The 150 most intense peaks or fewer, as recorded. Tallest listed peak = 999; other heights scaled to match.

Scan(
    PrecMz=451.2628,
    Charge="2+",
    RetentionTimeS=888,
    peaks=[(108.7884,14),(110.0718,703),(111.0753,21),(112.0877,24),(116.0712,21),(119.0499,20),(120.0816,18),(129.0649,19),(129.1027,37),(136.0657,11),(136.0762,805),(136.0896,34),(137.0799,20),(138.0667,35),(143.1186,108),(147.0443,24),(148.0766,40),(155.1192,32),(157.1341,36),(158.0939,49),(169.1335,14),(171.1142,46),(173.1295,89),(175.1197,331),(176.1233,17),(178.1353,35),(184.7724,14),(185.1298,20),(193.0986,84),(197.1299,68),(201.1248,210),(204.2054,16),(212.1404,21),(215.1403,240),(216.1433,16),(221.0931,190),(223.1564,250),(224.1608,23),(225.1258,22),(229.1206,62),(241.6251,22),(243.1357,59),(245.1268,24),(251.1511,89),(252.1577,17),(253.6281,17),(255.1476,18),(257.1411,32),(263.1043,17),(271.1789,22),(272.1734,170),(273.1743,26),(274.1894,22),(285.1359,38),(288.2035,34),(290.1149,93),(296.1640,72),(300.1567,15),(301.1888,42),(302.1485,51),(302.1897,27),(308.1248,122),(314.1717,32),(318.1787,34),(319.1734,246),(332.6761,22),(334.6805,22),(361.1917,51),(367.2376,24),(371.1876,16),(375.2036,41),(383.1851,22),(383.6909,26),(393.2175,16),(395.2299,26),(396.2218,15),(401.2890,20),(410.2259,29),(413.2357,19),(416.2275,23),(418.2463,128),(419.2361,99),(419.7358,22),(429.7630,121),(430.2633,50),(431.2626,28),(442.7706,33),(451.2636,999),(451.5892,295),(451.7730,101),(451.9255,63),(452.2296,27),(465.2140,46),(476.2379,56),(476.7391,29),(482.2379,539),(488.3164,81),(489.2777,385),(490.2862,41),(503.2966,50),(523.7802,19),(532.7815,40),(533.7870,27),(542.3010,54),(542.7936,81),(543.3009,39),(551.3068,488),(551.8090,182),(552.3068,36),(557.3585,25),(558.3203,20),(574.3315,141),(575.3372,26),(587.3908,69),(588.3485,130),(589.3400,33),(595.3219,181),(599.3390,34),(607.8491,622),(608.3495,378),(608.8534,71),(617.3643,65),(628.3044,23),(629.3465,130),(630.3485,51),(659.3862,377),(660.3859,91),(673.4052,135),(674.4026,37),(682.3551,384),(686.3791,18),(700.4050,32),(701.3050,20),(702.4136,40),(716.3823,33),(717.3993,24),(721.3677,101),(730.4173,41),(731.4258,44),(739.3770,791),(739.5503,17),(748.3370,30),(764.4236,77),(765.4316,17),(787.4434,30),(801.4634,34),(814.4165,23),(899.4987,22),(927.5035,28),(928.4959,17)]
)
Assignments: immonium R-NH3 (112.0877) | y1-NH3 (158.0939) | y1 (175.1197) | y1 M+1 (176.1233) | a2 (215.1403) | a2 M+1 (216.1433) | b2-H2O (225.1258) | b2 (243.1357) | y2-NH3 (245.1268) | b3-H2O (296.1640) | y3-NH3 (302.1485) | b3 (314.1717) | y3 (319.1734) | b4-H2O (395.2299) | y4 (418.2463) | precursor²⁺ (451.2636) | y5 (489.2777) | y6 (588.3485) | y7 (659.3862) | y7 M+1 (660.3859)
Match: EIAVAVGSR (confidence 99%)
Modifications: none
Elemental formula: C38H68N12O13
Calculated monoisotopic mass: 900.5029 Da
Share of listed intensity explained: 23%
Bonds covered: 6 of 8
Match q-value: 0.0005
Protein match: YkgJ family cysteine cluster protein (DVU_3274, Q725Z9)
Protein's organism: Nitratidesulfovibrio vulgaris
Neutral mass: 900.511 Da
Order not shown by the fragments: E1-I2, G7-S8
Looks chimeric with: YGSLYGSR, 2+, precursor 451.72. Ions: b2 (221.0931) | b3 (308.1248) | y4 (482.2379) | y5 (595.3219) | y6 (682.3551) | y7 (739.3770)

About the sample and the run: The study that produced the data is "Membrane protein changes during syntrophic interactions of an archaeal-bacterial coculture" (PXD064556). Species listed for the study: Nitratidesulfovibrio vulgaris str. Hildenborough and Methanococcus maripaludis S2. Sample details: material: whole cells; medium: CCMA medium, anaerobic, 37 °C; time: stationary phase. Cleavage enzyme: trypsin. Spectra were recorded on Orbitrap Exploris 480 using HCD fragmentation.